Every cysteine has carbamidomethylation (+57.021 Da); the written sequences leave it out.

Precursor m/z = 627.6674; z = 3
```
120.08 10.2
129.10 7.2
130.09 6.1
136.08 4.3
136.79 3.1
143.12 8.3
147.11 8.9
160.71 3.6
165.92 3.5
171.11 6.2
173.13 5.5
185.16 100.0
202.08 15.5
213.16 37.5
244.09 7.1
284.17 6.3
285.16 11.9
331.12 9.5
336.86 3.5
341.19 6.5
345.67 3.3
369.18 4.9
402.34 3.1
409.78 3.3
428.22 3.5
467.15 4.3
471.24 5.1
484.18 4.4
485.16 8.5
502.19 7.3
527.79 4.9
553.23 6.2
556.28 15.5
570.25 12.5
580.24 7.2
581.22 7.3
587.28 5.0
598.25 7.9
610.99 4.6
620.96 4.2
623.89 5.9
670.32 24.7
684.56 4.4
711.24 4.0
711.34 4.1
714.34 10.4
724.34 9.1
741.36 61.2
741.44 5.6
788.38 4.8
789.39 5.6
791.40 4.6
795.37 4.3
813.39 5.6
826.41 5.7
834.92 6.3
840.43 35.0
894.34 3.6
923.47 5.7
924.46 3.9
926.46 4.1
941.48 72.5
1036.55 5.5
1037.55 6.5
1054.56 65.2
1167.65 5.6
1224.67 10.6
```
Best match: IVSNENGIITVANSQGHK 0.99
Precursor error: +2.8 ppm
Share of listed intensity explained: 76%
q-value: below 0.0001
Neutral mass: 1879.980 Da
Fragment ions:
  185.16 a2
  941.48 y9
  1054.56 y10
  741.36 y7
  213.16 b2
  840.43 y8
  670.32 y6
  556.28 y5
  202.08 int SN
  285.16 int NGI
  1224.67 y12
  714.34 b7
  331.12 int SNE
  724.34 y7-NH3
  147.11 y1
  143.12 int GI-CO
  129.10 y1-H2O
  244.09 int NE
  341.19 y3
  1037.55 y10-H2O isotope
  834.92 y16++
  284.17 y2
  171.11 int GI
  130.09 y1-NH3
  826.41 y16-NH3++
  1167.65 y11
  1036.55 y10-H2O
  471.24 y9++
  527.79 y10++
  791.40 y15++
  924.46 y9-NH3

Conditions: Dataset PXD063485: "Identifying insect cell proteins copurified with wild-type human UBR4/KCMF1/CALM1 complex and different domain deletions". Sample: Trichoplusia ni. The sample: strain: High Five cells; material: purified recombinant human UBR4/KCMF1/CALM1 complex with copurified insect proteins; extract: HisTrap affinity and size-exclusion purification. Digested with trypsin. Acquisition details: instrument Orbitrap Exploris 480, fragmentation HCD.